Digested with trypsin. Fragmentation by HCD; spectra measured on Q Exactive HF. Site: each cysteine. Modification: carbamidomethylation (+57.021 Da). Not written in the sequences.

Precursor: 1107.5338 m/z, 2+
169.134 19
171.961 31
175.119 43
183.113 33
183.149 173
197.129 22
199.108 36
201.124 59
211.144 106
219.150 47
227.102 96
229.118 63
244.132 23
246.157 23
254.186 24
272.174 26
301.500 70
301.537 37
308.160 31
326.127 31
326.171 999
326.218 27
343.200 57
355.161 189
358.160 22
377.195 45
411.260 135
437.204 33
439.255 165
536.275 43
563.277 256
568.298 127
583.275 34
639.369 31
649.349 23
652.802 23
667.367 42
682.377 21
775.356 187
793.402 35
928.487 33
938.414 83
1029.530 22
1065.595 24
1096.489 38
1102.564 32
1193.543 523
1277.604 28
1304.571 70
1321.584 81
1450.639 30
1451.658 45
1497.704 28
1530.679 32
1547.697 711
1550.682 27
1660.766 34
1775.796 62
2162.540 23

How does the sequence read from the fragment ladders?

Given a precursor m/z of 1107.5338 and a charge of 2+, the neutral mass equals 2213.053 Da.

The y series is read from the C-terminus and starts from water plus a proton (19.018):
y1 175.119: +156.101 = R
y2 246.157: +71.038 = A
y3 377.195: +131.038 = M
y4 563.277: +186.082 = W
y6 775.356: +212.079 = a gap that may be D + P (this step gives no order)
y7 938.414: +163.058 = Y
y9 1096.489: +158.075 = a gap that may be A + S, or G + T (this step gives no order)
y10 1193.543: +97.054 = P
y11 1321.584: +128.041 = Q
y12 1450.639: +129.055 = E
y13 1547.697: +97.058 = P
y14 1660.766: +113.069 = L/I
y15 1775.796: +115.030 = D
Gap from the last y ion to MH+: 438.26 = a gap that this step does not resolve

b series, N-terminal end first, starting from the mass of a proton (1.007):
b2 229.118: +228.111 = a gap that may be D + L/I, or E + V, or M + P (this step gives no order)
b3 326.171: +97.053 = P
b4 439.255: +113.084 = L/I
b6 667.367: +228.112 = a gap that may be D + L/I, or E + V, or M + P (this step gives no order)

These steps get as far as [gap 228.111]PLDLPEQP[gap 158.075]Y[gap 212.079]WMAR, leaving the gaps open. Leu and Ile weigh the same, so both are written L.

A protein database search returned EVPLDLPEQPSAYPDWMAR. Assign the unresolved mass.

228.111: EV, 228.111 by calculation
158.075: SA, 158.069 by calculation
212.079: PD, 212.080 by calculation
The peptide's calculated mass is 2213.046 Da.

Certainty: 0.99
Peak labels: b3+ (326.171) | y13+ (1547.697) | y10+ (1193.543) | y4+ (563.277) | int. PEQ (355.161) | y6+ (775.356) | int. PL-CO (183.149) | b4+ (439.255) | a4+ (411.260) | int. PL (211.144) | int. PE (227.102) | y7+ (938.414) | y11+ (1321.584) | y11-NH3+ (1304.571) | b2+ (229.118) | y15+ (1775.796) | a2+ (201.124) | y3+ (377.195) | b5-H2O+ (536.275) | y1+ (175.119) | b6+ (667.367) | y9+ (1096.489) | int. PE-CO (199.108) | y14+ (1660.766) | y13-NH3+ (1530.679) | b3-H2O+ (308.160) | a6+ (639.369) | y12+ (1450.639) | y2+ (246.157) | b6-H2O+ (649.349) | int. VP (197.129) | int. VP-CO (169.134)